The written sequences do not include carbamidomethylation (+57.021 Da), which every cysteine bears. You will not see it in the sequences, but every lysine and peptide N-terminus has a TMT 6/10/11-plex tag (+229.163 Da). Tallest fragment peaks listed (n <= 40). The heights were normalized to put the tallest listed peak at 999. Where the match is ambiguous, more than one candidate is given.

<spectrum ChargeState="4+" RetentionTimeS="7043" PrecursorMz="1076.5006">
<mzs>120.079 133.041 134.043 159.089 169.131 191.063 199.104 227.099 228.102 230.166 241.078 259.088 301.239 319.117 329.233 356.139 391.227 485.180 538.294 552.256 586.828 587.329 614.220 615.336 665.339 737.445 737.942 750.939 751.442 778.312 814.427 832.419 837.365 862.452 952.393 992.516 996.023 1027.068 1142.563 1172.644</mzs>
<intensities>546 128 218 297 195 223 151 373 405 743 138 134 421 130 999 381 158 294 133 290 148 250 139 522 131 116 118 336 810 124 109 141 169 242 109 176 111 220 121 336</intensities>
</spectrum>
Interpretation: VPPPVFYNKPPEIDITCWDADPVPEEEEGFEGGD
Match confidence: 60%
Observed mass: 4301.973 Da
Labelled peaks:
- 120.079: imm F
- 134.043: y1+
- 159.089: imm W
- 191.063: y2+
- 301.239: a1+
- 329.233: b1+
- 750.939: b9++

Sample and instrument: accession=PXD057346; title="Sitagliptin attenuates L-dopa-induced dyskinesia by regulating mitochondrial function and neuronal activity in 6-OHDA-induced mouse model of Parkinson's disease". The sample was taken from Mus musculus. Experimental condition: run type: fraction series; material: striatum; mixed conditions: vehicle + L-dopa and sitagliptin + L-dopa; fraction: fraction 09. Protein cleavage by trypsin. Note that the data were acquired on Orbitrap Exploris 240 with HCD fragmentation.